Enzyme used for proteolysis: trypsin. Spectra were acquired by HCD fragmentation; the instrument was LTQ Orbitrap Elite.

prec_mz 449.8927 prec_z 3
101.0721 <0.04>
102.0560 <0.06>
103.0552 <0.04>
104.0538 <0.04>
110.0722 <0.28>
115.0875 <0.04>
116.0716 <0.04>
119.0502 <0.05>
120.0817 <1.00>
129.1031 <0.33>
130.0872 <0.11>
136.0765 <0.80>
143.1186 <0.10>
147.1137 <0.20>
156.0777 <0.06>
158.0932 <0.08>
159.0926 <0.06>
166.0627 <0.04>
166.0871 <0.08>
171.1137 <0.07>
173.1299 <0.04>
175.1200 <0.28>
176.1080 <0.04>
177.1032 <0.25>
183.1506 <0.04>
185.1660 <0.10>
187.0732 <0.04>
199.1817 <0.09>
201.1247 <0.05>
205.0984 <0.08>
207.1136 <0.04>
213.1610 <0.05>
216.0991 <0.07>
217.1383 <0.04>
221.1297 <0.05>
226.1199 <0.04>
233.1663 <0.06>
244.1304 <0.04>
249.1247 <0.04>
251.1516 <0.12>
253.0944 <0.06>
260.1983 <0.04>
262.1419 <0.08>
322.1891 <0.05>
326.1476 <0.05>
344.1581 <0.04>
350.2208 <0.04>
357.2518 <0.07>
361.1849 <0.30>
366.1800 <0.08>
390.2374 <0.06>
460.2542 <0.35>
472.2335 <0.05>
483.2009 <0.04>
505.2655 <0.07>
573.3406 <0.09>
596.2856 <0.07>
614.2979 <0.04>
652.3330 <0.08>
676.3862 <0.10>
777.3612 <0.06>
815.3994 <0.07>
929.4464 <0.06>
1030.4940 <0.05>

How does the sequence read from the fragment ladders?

The precursor at m/z 449.8927, charge 3+, has a neutral mass of 1346.656 Da.

y ions in order from the C-terminus, measured from water plus a proton (19.018):
y1 147.1137: +128.0959 = K
y2 262.1419: +115.0282 = D
y3 390.2374: +128.0955 = K
y4 505.2655: +115.0281 = D
y5 652.3330: +147.0675 = F
y6 815.3994: +163.0664 = Y
y7 929.4464: +114.0470 = N
y8 1030.4940: +101.0476 = T
From the final y ion to the whole peptide (MH+): 317.17 = an unassigned stretch

These steps get as far as [317.17 Da]TNYFDKDK, leaving the gaps open.

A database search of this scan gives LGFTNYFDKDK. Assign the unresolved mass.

317.17 = LGF (calculated 317.174)
Whole peptide: calculated 1346.651 Da, measured 1346.656.

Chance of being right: 0.99
Fragment matches: 120.08 = imm F, 129.10 = y_1-H2O, 130.09 = y_1-NH3, 136.08 = imm Y, 143.12 = a_2, 147.11 = y_1, 171.11 = b_2, 244.13 = y_2-H2O, 262.14 = y_2, 390.24 = y_3, 505.27 = y_4, 652.33 = y_5, 815.40 = y_6, 929.45 = y_7, 1030.49 = y_8
Likely co-fragmented peptide: LHDFTYLVGER/3 at m/z 450.57, with 175.12 = y_1, 251.15 = b_2, 361.18 = y_3, 366.18 = b_3, 460.25 = y_4, 573.34 = y_5, 614.30 = b_5, 777.36 = b_6